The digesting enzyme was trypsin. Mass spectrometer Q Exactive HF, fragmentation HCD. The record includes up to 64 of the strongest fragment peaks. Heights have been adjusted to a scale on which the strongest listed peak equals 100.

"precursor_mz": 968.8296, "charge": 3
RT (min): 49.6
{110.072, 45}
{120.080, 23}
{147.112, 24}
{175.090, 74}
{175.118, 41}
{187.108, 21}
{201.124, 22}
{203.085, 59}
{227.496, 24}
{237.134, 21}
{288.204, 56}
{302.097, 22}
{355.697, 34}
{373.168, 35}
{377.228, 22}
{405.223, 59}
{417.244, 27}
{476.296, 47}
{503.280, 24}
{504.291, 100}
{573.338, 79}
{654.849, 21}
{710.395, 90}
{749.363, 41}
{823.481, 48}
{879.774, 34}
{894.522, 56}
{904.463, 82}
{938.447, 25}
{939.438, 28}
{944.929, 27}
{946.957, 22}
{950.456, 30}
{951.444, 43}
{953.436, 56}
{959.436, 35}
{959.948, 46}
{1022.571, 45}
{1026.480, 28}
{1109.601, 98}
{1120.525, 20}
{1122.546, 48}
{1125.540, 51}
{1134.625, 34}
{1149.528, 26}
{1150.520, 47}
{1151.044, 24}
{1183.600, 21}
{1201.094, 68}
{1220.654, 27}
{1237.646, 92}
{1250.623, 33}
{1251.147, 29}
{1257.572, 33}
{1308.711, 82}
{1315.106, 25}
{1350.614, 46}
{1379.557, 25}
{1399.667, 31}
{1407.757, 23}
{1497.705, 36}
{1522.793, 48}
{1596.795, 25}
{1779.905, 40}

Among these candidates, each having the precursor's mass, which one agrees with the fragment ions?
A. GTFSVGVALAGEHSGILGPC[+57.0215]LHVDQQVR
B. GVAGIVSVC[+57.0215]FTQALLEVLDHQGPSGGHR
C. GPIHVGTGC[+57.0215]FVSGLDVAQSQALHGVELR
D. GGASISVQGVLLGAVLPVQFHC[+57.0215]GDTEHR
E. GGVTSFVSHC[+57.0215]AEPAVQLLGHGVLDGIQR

It is C, GPIHVGTGC[+57.0215]FVSGLDVAQSQALHGVELR. Looking at matched b and y ions, we get 1 for A, 1 for B, 25 for C, 1 for D and 1 for E.

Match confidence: very high, 99%
Peak assignments: y1 = 175.118, y2 = 288.204, y3 = 417.244, y5 = 573.338, y6 = 710.395, y6++ = 355.697, y7 = 823.481, y8 = 894.522, y9 = 1022.571, y10 = 1109.601, y11 = 1237.646, y12 = 1308.711, y12++ = 654.849, y13 = 1407.757, y14 = 1522.793, y17 = 1779.905, y23++ = 1201.094, y24++ = 1250.623, y25+++ = 879.774, b4 = 405.223, b5 = 504.291, b10 = 1026.480, b11 = 1125.540, b15 = 1497.705, b15++ = 749.363, b16 = 1596.795, y9-NH3++ = 503.280, y11-NH3 = 1220.654, a4 = 377.228, a5 = 476.296, internal VS = 187.108, internal HV = 237.134, internal SGLD = 373.168, immonium H = 110.072, immonium F = 120.080